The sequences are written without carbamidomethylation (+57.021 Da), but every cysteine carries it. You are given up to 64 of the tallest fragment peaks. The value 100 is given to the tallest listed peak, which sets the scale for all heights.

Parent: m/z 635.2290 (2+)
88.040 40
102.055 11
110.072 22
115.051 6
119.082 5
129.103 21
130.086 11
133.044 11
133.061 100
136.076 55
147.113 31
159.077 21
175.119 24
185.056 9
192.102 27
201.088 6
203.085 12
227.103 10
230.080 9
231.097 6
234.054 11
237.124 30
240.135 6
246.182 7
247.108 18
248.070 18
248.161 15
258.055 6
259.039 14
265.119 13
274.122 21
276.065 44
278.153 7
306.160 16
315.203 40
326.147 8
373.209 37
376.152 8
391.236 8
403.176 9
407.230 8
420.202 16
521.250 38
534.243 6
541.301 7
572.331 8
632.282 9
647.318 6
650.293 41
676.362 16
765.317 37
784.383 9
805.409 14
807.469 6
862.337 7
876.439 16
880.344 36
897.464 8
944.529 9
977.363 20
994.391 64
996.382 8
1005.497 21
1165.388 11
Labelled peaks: y1 +R at 175.119 | y2 +M at 306.160 | y3 +N at 420.202 | y4 +T at 521.250 | y5 +E at 650.293 | y6 +D at 765.317 | y7 +D at 880.344 | y8 +N at 994.391 | b2 +DC at 276.065 | y3-NH3 at 403.176 | y5-H2O at 632.282 | y7-H2O at 862.337 | y8-NH3 at 977.363 | b2-H2O at 258.055 | a1 at 88.040 | a2 at 248.070 | imm. E at 102.055 | imm. C(cam) at 133.044
Possible identities:
  DCNDDETNMR | 99%
Modifications: only the fixed ones
Formula: C45H72N16O23S2
Theoretical neutral mass: 1268.4398 Da
Mass error: +2.9 ppm
Bond coverage: 8 of 9
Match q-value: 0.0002
Residues the ladder does not order: D1-C2

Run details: The peptides come from proteins digested with trypsin. The fragmentation method was HCD.